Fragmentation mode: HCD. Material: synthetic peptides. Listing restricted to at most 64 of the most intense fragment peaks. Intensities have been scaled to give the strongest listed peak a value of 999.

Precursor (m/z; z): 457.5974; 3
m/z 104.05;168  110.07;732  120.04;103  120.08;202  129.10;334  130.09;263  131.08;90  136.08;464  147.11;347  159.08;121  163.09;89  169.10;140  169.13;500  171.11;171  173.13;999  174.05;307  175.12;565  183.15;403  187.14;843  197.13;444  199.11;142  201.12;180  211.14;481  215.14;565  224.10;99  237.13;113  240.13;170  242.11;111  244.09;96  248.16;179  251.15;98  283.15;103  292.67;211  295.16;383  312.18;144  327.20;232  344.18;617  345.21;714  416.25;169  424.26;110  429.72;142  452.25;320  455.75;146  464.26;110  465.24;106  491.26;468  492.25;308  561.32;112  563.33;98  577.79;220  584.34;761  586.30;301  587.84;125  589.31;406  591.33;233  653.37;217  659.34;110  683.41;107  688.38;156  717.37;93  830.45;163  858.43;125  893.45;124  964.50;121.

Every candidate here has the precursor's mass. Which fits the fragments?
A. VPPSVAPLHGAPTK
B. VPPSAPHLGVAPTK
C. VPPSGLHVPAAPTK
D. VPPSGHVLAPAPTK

Answer: C (VPPSGLHVPAAPTK).

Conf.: confident
Assignments: y1 at 147.11; y2 at 248.16; y3 at 345.21; y4 at 416.25; y6 at 584.34; y6++ at 292.67; y7 at 683.41; y12++ at 587.84; b2 at 197.13; b7 at 688.38; y1-H2O at 129.10; y1-NH3 at 130.09; y3-H2O at 327.20; a2 at 169.13; int PSG-H2O at 224.10; int PAA at 240.13; int PSG at 242.11; int PPSGL at 452.25; int PSGLH at 492.25; int PPSGLH at 589.31; int PSGLHV at 591.33; immonium H at 110.07